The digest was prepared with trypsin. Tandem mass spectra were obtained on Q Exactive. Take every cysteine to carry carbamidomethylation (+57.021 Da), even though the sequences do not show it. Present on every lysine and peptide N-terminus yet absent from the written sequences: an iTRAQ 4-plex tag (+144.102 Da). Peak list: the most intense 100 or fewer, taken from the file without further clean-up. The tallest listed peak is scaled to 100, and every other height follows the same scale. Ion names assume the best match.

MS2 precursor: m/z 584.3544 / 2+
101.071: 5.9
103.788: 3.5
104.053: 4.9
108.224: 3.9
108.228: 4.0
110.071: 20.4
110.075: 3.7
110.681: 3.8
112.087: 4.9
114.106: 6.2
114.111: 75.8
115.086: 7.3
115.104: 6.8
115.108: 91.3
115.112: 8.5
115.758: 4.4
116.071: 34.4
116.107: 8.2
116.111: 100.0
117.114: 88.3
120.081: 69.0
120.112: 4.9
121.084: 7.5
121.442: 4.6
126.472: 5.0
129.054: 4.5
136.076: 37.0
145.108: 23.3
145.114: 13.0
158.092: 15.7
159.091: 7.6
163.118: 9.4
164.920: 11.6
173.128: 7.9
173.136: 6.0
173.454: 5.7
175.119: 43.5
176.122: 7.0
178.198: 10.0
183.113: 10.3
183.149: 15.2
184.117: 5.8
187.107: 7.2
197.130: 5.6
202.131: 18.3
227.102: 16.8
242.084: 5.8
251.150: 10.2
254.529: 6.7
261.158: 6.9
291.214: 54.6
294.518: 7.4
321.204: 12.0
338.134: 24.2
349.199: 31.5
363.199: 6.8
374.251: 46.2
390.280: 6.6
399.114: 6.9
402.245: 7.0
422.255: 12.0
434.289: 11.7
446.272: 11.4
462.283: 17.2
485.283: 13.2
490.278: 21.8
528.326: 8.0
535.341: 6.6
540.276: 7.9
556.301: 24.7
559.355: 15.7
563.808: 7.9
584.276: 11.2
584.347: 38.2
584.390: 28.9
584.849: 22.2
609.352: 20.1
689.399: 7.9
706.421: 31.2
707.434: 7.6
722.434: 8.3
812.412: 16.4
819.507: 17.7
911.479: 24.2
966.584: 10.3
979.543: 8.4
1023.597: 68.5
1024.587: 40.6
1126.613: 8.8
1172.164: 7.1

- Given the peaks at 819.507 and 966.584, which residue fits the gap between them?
  Measured gap 147.077 versus residue mass 147.068: a match to phenylalanine (F).

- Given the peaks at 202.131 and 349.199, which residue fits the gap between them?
  It works out to 147.068, which fits phenylalanine (F) (residue mass 147.068).

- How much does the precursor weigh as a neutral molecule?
  1166.694 Da, found by subtracting 1.00728 from the m/z and multiplying the difference by 2.

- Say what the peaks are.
  R-NH3 immonium = 112.09; reporter = 114.11; reporter = 114.11; reporter = 115.10; reporter = 115.11; reporter = 115.11; reporter = 116.11; reporter = 116.11; reporter = 117.11; F immonium = 120.08; F immonium 13C = 121.08; tag ion = 145.11; y1-NH3 = 158.09; y1 = 175.12; y1 13C = 176.12; b1 = 202.13; a2 = 321.20; b2 = 349.20; a3 = 434.29; y4 = 446.27; b3 = 462.28; y5 = 559.36; b4 = 609.35; y6-NH3 = 689.40; y6 = 706.42; b5 = 722.43; y7 = 819.51; y8 = 966.58

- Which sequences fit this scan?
  GFIFLASLR 0.99

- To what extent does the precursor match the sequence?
  m/z calculated: 584.3540. Resulting error: +0.8 ppm.

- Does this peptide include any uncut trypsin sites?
  No site was missed.

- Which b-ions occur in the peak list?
  b1, b2, b3, b4 and b5.

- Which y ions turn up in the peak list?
  y1, y4, y5, y6, y7 and y8.